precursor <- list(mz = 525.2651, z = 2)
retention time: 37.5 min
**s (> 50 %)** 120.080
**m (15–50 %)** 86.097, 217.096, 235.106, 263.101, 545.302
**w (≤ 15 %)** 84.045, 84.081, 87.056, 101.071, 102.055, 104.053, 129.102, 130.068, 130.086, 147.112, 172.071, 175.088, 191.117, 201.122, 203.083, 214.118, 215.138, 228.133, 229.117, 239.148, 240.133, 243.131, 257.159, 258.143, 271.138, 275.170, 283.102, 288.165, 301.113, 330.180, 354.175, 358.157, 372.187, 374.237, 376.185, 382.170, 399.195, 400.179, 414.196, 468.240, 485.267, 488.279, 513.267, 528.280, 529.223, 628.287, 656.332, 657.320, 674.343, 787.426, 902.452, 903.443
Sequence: FDLEGNVQK, probability 99%
PTMs: none
Share of listed intensity explained: 85%
Bonds covered: 8 of 8
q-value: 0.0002
Source protein: Putative NHL repeat protein (NITMOv2_1342, A0A0K2G9Z7)
Taxon: Nitrospira moscoviensis
Labelled peaks:
- 147.112: y1
- 275.170: y2
- 374.237: y3
- 488.279: y4
- 545.302: y5
- 674.343: y6
- 787.426: y7
- 902.452: y8
- 263.101: b2
- 376.185: b3
- 129.102: y1-18
- 130.086: y1-17
- 257.159: y2-18
- 258.143: y2-17
- 528.280: y5-17
- 656.332: y6-18
- 657.320: y6-17
- 235.106: a2
- 172.071: int GN
- 201.122: int DL-28
- 214.118: int NV
- 215.138: int LE-28
- 228.133: int VQ
- 229.117: int DL
- 243.131: int LE
- 271.138: int GNV
- 283.102: int EGN-18
- 301.113: int EGN
- 358.157: int DLE
- 399.195: int GNVQ
- 400.179: int EGNV
- 414.196: int LEGN
- 84.045: imm. E-18
- 84.081: imm. K-17
- 86.097: imm. L/I
- 87.056: imm. N
- 101.071: imm. Q
- 102.055: imm. E
- 120.080: imm. F

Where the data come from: Species: Nitrospira moscoviensis. The proteins underwent trypsin digestion. Note that the instrument was Q Exactive.